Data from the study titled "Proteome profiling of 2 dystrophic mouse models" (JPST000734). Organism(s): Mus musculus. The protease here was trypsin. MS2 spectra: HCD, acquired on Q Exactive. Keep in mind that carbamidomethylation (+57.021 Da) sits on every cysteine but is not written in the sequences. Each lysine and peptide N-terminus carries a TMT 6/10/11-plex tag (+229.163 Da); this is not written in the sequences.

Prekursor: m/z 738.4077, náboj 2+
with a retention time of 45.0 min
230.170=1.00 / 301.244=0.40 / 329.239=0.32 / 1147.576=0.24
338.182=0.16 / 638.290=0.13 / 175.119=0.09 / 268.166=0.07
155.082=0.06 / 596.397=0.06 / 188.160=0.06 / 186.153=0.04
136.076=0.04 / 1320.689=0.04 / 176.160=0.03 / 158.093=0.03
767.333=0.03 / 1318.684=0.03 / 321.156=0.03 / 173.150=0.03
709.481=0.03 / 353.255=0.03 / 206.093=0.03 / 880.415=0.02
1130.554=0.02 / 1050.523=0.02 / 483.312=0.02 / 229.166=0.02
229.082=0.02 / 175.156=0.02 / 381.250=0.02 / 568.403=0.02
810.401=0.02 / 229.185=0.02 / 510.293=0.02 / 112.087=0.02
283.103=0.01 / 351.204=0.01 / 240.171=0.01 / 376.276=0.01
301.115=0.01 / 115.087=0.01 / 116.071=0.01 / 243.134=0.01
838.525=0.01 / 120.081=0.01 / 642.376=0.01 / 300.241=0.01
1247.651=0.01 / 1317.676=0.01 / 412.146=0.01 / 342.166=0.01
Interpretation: VPGLIEGNEYR
Probability correct: 99%
Modifications: only the fixed ones
Elemental formula: C63[13C]4H107N16[15N]O20
Theoretical neutral mass: 1474.7983 Da
Mass error: +1.7 ppm
Intensity explained: 85%
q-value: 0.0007
Species: Mus musculus
Order not shown by the fragments: G7-E9
Peak labels: 175.119: y1, 338.182: y2, 638.290: y5, 767.333: y6, 880.415: y7, 1050.523: y9, 1147.576: y10, 329.239: b1, 483.312: b3, 596.397: b4, 709.481: b5, 838.525: b6, 158.093: y1-NH3, 321.156: y2-NH3, 1130.554: y10-NH3, 301.244: a1, 568.403: a4, 155.082: internal PG, 243.134: internal IE, 268.166: internal PGL, 283.103: internal EGN-H2O, 301.115: internal EGN, 381.250: internal PGLI, 510.293: internal PGLIE, 112.087: R-NH3 immonium, 136.076: Y immonium, 230.170: whole tag